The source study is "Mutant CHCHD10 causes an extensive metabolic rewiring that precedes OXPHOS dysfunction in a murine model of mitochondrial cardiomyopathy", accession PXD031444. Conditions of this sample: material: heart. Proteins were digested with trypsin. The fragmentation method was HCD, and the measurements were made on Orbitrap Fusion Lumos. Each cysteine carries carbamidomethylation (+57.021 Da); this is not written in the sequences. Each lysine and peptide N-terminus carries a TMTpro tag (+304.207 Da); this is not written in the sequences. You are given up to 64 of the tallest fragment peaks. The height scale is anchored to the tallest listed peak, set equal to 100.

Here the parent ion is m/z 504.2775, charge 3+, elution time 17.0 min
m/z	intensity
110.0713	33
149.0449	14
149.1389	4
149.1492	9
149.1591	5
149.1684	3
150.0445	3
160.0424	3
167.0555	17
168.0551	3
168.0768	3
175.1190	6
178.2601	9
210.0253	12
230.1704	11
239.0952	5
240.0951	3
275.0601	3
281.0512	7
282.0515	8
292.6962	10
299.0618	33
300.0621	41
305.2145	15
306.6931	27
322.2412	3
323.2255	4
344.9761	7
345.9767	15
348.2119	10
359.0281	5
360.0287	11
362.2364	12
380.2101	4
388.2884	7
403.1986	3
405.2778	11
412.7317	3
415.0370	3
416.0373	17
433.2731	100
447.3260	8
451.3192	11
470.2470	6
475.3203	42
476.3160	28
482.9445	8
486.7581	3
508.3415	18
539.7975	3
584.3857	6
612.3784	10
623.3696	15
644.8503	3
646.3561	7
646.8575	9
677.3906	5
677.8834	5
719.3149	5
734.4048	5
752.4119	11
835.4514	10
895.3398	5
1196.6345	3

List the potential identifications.
GLHM(ox)EDGK
Confidence in the match: confident, 99%
Other contenders: none close

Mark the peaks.
451.3192 -> y1 +K | 508.3415 -> y2 +G | 623.3696 -> y3 +D | 752.4119 -> y4 +E | 362.2364 -> b1 +G | 475.3203 -> b2 +L | 612.3784 -> b3 +H | 306.6931 -> b3++ | 380.2101 -> b4++ +M(ox) | 734.4048 -> y4-H2O | 835.4514 -> y5-CH4SO | 447.3260 -> a2 | 584.3857 -> a3 | 482.9445 -> precursor-CH4SO+++ | 110.0713 -> imm(H) | 305.2145 -> cleaved tag